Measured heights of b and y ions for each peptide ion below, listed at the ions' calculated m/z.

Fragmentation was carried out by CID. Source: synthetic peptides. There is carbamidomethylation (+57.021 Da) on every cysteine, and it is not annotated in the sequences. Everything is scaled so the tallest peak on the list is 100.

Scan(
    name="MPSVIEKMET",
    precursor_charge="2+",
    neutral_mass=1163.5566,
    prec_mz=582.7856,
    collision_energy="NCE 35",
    Mz=[229.1005,249.1081,316.1326,319.1467,375.6888,380.1486,393.2149,415.2010,425.2230,458.7352,468.7390,508.2436,517.2653,523.2565,528.2850,637.2861,657.3276,750.3702,785.4226,849.4387,916.4631,936.4706,1033.5234,1045.5056],
    intensity=[11,6,9,1,4,7,1,15,4,4,9,46,100,86,21,36,15,89,14,15,23,41,20,25],
    ann=["b2","y2","b3","y5(2+)","y6(2+)","y3","b7(2+)","b4","y7(2+)","b8(2+)","y8(2+)","y4","y9(2+)","b9(2+)","b5","y5","b6","y6","b7","y7","b8","y8","y9","b9"]
)

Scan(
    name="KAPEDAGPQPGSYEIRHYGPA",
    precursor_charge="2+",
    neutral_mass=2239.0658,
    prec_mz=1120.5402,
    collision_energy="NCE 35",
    Mz=[407.1925,426.2347,496.2458,541.2617,544.2514,568.2725,612.2988,625.3016,669.3203,673.8280,700.3525,714.3255,766.3730,770.8676,786.3837,813.4366,894.4316,907.9265,917.4476,942.4792,972.4478,991.4843,998.9792,1048.5059,1076.0164,1105.5425],
    intensity=[7,12,2,100,22,4,14,4,13,8,38,2,16,3,19,76,71,9,72,28,7,28,22,28,5,23],
    ann=["y4","b4","b10(2+)","b5","y5","b12(2+)","b6","y11(2+)","b7","y12(2+)","y6","b14(2+)","b8","b15(2+)","y14(2+)","y7","b9","y17(2+)","b17(2+)","y8","y18(2+)","b10","b18(2+)","b11","b20(2+)","y9"]
)

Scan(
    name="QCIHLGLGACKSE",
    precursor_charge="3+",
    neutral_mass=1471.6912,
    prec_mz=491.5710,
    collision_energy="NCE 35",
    Mz=[148.0604,235.0925,262.1127,270.1234,289.0965,297.6312,326.1420,326.6654,355.1761,363.1874,382.6840,411.7182,440.2289,467.7368,475.7475,523.2181,536.2662,539.2395,555.7628,592.8082,594.2552,619.8102,651.2767,652.3235,663.3263,672.8235,709.3450,764.3607,821.3822,822.4291,879.4506,934.4662,950.4877,1110.5183],
    intensity=[3,14,9,1,9,14,56,56,7,9,19,37,8,32,13,76,17,12,4,24,38,6,100,27,26,12,6,9,15,8,1,4,1,1],
    ann=["y1","y2","y4(2+)","b4(2+)","b2","y5(2+)","y6(2+)","b5(2+)","b6(2+)","y3","y7(2+)","b7(2+)","b8(2+)","y9(2+)","b9(2+)","y4","y10(2+)","b4","b10(2+)","y11(2+)","y5","b11(2+)","y6","b5","b12(2+)","y12(2+)","b6","y7","y8","b7","b8","y9","b9","b10"]
)

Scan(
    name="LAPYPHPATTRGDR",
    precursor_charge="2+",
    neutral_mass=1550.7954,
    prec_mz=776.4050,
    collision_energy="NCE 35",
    Mz=[282.1812,290.1459,347.1674,388.7041,388.7081,424.2267,437.2305,445.2445,474.7505,505.7599,525.2744,542.2973,554.2863,603.3250,604.3162,635.8180,679.3562,684.3444,689.3491,705.3638,719.8629,847.4461,873.4537,948.4938,1010.5126,1049.5415,1107.5654,1205.6426,1262.6641,1270.6287,1367.6815,1377.6909],
    intensity=[3,1,5,1,1,1,5,2,1,1,1,1,44,1,1,4,19,100,11,4,18,2,15,2,3,2,10,5,1,2,1,84],
    ann=["b3","y2","y3","y7(2+)","b7(2+)","b8(2+)","y8(2+)","b4","b9(2+)","y9(2+)","b10(2+)","b5","y10(2+)","b11(2+)","y5","y11(2+)","b6","y12(2+)","b13(2+)","y6","y13(2+)","b8","y8","b9","y9","b10","y10","b11","b12","y11","y12","b13"]
)

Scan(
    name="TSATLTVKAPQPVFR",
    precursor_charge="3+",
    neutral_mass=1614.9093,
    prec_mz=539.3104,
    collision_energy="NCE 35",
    Mz=[175.1190,189.0870,211.1315,259.6579,260.1241,322.1874,323.6872,361.1718,372.2136,401.7371,407.7321,421.2558,437.2556,471.7796,474.2558,485.7820,521.3138,549.8113,571.8376,575.3035,598.3377,628.3797,646.3671,674.3719,678.9036,714.4221,721.4061,743.4199,757.9381,802.4669,814.4570,873.5040,942.5519,970.5568,1041.6204,1098.6154,1255.7521],
    intensity=[1,7,1,8,8,1,1,8,29,1,6,2,3,15,13,2,47,5,75,4,1,39,2,2,67,100,1,8,8,1,3,11,1,1,1,2,1],
    ann=["y1","b2","y3(2+)","y4(2+)","b3","y2","y5(2+)","b4","y6(2+)","b8(2+)","y7(2+)","y3","b9(2+)","y8(2+)","b5","b10(2+)","y9(2+)","b11(2+)","y10(2+)","b6","b12(2+)","y11(2+)","y5","b7","y12(2+)","y13(2+)","b14(2+)","y6","y14(2+)","b8","y7","b9","y8","b10","y9","b11","y11"]
)